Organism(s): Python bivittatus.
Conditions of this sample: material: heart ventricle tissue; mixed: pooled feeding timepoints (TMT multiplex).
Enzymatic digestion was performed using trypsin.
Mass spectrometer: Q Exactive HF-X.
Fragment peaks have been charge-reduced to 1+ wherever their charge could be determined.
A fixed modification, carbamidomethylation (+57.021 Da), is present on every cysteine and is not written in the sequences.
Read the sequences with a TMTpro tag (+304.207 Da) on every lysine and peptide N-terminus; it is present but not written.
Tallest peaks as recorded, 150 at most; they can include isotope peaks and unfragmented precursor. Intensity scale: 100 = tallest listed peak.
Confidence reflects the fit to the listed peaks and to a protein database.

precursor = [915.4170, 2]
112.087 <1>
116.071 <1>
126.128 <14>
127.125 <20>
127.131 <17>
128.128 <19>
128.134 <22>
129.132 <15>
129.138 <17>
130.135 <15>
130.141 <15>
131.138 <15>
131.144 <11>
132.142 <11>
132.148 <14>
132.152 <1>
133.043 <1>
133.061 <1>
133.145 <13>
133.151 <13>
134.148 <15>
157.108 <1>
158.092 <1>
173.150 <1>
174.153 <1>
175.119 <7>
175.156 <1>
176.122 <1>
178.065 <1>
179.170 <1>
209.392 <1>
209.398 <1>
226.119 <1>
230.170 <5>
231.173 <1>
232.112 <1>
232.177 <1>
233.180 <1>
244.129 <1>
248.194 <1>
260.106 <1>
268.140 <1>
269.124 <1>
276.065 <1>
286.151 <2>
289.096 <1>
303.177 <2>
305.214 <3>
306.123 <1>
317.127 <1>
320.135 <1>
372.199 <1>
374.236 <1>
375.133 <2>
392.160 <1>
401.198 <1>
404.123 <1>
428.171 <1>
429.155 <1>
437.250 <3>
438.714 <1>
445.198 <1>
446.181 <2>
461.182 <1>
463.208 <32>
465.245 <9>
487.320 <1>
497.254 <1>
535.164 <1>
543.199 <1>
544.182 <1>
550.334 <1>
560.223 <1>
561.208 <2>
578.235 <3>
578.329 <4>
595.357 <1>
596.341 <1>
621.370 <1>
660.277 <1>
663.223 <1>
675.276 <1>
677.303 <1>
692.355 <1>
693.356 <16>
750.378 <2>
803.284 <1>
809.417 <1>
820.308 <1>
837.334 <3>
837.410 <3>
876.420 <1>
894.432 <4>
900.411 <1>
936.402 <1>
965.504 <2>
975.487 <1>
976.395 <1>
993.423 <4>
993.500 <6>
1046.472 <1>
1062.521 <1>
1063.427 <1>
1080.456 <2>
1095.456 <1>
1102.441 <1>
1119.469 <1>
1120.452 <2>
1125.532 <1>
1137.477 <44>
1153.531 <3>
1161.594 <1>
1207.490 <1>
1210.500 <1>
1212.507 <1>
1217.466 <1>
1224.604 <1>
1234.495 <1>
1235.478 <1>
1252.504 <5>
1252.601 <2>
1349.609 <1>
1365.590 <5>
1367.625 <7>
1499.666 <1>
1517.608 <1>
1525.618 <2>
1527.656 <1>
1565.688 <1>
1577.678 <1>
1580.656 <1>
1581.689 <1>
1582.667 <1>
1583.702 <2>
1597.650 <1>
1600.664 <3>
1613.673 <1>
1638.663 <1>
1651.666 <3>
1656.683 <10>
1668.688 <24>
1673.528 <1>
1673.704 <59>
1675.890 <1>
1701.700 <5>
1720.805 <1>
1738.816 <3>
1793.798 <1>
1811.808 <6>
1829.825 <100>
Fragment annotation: 112.087 = imm. R-NH3; 126.128 = reporter ion; 127.125 = reporter ion; 127.131 = reporter ion; 128.128 = reporter ion; 128.134 = reporter ion; 129.132 = reporter ion; 129.138 = reporter ion; 130.135 = reporter ion; 130.141 = reporter ion; 131.138 = reporter ion; 131.144 = reporter ion; 132.142 = reporter ion; 132.148 = reporter ion; 132.152 = reporter ion; 133.043 = imm. C(cam); 133.145 = reporter ion; 133.151 = reporter ion; 134.148 = reporter ion; 157.108 = y1-H2O; 158.092 = y1-NH3; 175.119 = y1; 176.122 = y1 iso1; 226.119 = internal SGV-H2O; 232.112 = internal VC-CO; 244.129 = internal SGV; 260.106 = internal VC; 276.065 = internal DC; 286.151 = y2-NH3; 289.096 = internal CQ; 303.177 = y2; 305.214 = intact tag; 317.127 = internal GVC; 375.133 = internal CVD; 404.123 = internal DCQ; 437.250 = a1; 445.198 = y3-H2O; 446.181 = y3-NH3; 463.208 = y3; 465.245 = b1; 535.164 = internal CVDC; 550.334 = a2; 560.223 = y4-H2O; 561.208 = y4-NH3; 578.235 = y4; 578.329 = b2; 660.277 = y5-NH3; 677.303 = y5; 693.356 = b3; 750.378 = b4; 809.417 = a5; 820.308 = y6-NH3; 837.334 = y6; 837.410 = b5; 876.420 = b6-H2O; 894.432 = b6; 936.402 = y7; 965.504 = a7; 975.487 = b7-H2O; 976.395 = y8-NH3; 993.423 = y8; 993.500 = b7; 1063.427 = y9-NH3; 1080.456 = y9; 1119.469 = y10-H2O; 1120.452 = y10-NH3; 1125.532 = a8; 1137.477 = y10; 1153.531 = b8; 1224.604 = a9; 1234.495 = y11-H2O; 1235.478 = y11-NH3; 1252.504 = y11; 1252.601 = b9; 1349.609 = b10-H2O; 1365.590 = y12; 1367.625 = b10; 1499.666 = a11; 1527.656 = b11; 1829.825 = p
Possible identities:
  CLDGSGVCVDCQR (prob. 0.99)
Modifications: only the fixed ones
Theoretical neutral mass: 1828.8191 Da
Mass error: +0.2 ppm
Bond coverage: 12 of 12
Protein match: Laminin subunit alpha-4 (LAMA4, A0A9F2R0Q6)
Protein positions: 93-105
Taxon: Python bivittatus